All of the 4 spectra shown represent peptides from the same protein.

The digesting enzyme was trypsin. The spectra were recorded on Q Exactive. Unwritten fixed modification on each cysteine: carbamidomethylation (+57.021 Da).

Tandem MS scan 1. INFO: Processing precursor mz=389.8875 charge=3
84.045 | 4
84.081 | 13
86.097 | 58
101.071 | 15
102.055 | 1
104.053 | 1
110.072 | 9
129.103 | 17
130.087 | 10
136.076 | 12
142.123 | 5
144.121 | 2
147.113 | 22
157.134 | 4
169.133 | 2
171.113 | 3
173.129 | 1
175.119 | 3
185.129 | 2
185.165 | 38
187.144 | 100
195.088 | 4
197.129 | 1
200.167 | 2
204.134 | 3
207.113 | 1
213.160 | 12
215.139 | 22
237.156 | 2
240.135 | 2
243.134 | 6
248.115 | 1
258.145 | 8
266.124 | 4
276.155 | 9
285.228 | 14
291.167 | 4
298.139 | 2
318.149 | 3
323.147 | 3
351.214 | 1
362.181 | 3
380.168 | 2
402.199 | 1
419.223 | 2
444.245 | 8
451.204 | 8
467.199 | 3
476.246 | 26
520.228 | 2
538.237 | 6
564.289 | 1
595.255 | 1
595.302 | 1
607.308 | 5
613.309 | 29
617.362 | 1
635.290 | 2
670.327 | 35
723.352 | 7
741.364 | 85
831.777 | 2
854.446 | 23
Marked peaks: 147.113 y1 +K; 204.134 y2 +G; 291.167 y3 +S; 419.223 y4 +Q; 476.246 y5 +G; 613.309 y6 +H; 670.327 y7 +G; 741.364 y8 +A; 854.446 y9 +I; 215.139 b2 +TI; 129.103 y1-H2O; 130.087 y1-NH3; 402.199 y4-NH3; 723.352 y8-H2O; 362.181 y8-H2O 2+; 197.129 b2-H2O; 187.144 a2; 157.134 int(IA-CO); 185.129 int(IA); 185.165 int(IV-CO); 195.088 int(GH); 213.160 int(IV); 266.124 int(AGH); 323.147 int(HGQ); 380.168 int(GHGQ); 84.045 Imm-Q-NH3; 84.081 Imm-K-NH3; 86.097 Imm-L/I; 101.071 Imm-Q; 110.072 Imm-H
Likeliest peptide: TIVIAGHGQSGK [99%]

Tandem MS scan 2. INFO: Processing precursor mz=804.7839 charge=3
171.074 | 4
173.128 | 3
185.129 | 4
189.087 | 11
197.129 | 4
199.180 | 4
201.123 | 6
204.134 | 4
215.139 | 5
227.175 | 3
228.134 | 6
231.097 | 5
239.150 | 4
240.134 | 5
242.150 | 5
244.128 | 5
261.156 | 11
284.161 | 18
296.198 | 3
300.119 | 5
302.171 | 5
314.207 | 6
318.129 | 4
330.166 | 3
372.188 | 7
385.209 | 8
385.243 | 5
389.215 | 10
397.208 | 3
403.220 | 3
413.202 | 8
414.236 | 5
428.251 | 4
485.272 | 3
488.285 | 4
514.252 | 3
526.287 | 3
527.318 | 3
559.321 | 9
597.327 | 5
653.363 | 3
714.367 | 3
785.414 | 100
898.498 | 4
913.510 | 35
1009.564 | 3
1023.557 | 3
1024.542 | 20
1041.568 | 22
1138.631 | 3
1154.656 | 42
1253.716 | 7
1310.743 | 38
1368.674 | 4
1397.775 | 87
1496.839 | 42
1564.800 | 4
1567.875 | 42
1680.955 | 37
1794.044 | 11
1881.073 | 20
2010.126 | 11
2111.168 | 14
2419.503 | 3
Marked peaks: 204.134 y2 +GK; 261.156 y3 +G; 389.215 y4 +Q; 488.285 y5 +V; 559.321 y6 +A; 785.414 y8 +PE; 913.510 y9 +K; 1041.568 y10 +Q; 1154.656 y11 +I; 1253.716 y12 +V; 1310.743 y13 +G; 1397.775 y14 +S; 1496.839 y15 +V; 1567.875 y16 +A; 1680.955 y17 +L; 1794.044 y18 +L; 1881.073 y19 +S; 2010.126 y20 +E; 2111.168 y21 +T; 189.087 b2 +TS; 302.171 b3 +L; 403.220 b4 +T; 244.128 y3-NH3; 372.188 y4-NH3; 1023.557 y10-H2O; 1024.542 y10-NH3; 171.074 b2-H2O; 284.161 b3-H2O; 385.209 b4-H2O; 514.252 b5-H2O; 714.367 b7-H2O; 173.128 int(SL-CO); 185.129 int(LA); 197.129 int(LT-H2O); 199.180 int(LL-CO); 201.123 int(SL); 215.139 int(LT); 227.175 int(LL); 228.134 int(VQ); 231.097 int(TE); 242.150 int(IQ); 296.198 int(SLL-H2O); 300.119 int(TES-H2O); 314.207 int(SLL); 318.129 int(TES); 330.166 int(ESL); 385.243 int(SLLA); 397.208 int(PEAV)
Likeliest peptide: TSLTESLLAVSGVIQKPEAVQGGK [99%]

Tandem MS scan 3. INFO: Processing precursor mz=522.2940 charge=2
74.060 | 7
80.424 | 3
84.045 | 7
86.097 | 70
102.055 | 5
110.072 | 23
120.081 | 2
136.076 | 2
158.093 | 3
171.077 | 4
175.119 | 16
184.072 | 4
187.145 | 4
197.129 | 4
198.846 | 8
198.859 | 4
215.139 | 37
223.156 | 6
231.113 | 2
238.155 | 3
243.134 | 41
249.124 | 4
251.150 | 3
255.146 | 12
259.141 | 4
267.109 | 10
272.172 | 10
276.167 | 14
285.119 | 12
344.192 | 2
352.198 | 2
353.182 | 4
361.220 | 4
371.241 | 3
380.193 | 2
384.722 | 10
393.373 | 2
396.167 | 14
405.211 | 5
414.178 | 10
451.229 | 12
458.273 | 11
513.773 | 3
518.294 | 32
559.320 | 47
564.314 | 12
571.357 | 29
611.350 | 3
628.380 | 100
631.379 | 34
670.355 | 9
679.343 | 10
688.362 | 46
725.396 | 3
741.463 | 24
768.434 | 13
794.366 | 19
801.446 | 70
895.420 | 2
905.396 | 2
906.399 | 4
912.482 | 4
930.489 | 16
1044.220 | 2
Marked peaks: 175.119 y1 +R; 272.172 y2 +P; 371.241 y3 +V; 458.273 y4 +S; 559.320 y5 +T; 688.362 y6 +E; 801.446 y7 +I; 930.489 y8 +E; 243.134 b2 +IE; 158.093 y1-NH3; 255.146 y2-NH3; 670.355 y6-H2O; 912.482 y8-H2O; 215.139 a2; 513.773 parent-NH3 2+; 197.129 int(VP); 74.060 Imm-T; 84.045 Imm-E-H2O; 86.097 Imm-L/I; 102.055 Imm-E
Likeliest peptide: IEIETSVPR [90%]
Probable second peptide in the scan: EFHILETR, 2+, precursor 522.78. Ions: 276.167 y2; 405.211 y3; 414.178 b3; 518.294 y4; 631.379 y5; 768.434 y6

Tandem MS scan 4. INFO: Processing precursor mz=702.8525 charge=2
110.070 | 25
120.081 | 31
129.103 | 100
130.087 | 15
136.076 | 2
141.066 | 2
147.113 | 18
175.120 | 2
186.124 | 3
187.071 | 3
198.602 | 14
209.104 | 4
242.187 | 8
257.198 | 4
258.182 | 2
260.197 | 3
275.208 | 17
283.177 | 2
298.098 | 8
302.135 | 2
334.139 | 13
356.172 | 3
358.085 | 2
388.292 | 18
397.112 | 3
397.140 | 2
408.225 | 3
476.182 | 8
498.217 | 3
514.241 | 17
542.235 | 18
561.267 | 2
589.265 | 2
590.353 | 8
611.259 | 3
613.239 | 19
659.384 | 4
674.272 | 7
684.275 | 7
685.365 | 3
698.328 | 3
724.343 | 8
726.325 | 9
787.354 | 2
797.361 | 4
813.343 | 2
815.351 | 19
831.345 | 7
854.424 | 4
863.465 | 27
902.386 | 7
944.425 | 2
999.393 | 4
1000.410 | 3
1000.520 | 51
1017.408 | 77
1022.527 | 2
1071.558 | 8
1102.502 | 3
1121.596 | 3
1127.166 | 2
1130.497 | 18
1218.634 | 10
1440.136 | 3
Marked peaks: 147.113 y1 +K; 275.208 y2 +K; 388.292 y3 +I; 590.353 y5 +SD; 863.465 y7 +CI; 1000.520 y8 +H; 1071.558 y9 +A; 1218.634 y10 +F; 187.071 b2 +AD; 334.139 b3 +F; 542.235 b5 +AH; 815.351 b7 +CI; 902.386 b8 +S; 1017.408 b9 +D; 1130.497 b10 +I; 129.103 y1-H2O; 130.087 y1-NH3; 257.198 y2-H2O; 258.182 y2-NH3; 999.393 b9-H2O; 514.241 a5; 787.354 a7; 1102.502 a10; 209.104 int(AH); 242.187 int(IK); 298.098 int(HC); 356.172 int(FAH); 476.182 int(CISD); 498.217 int(HCIS); 110.070 Imm-H; 120.081 Imm-F
Likeliest peptide: ADFAHCISDIKK [99%]

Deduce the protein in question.
Elongation factor G (fusA, A0A0B7GUM4, Treponema phagedenis).

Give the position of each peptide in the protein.
TIVIAGHGQSGK (10-21), TSLTESLLAVSGVIQKPEAVQGGK (22-45), ADFAHCISDIKK (140-151), IEIETSVPR (463-471).

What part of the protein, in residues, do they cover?
Out of 693 residues, 57; that is 8%.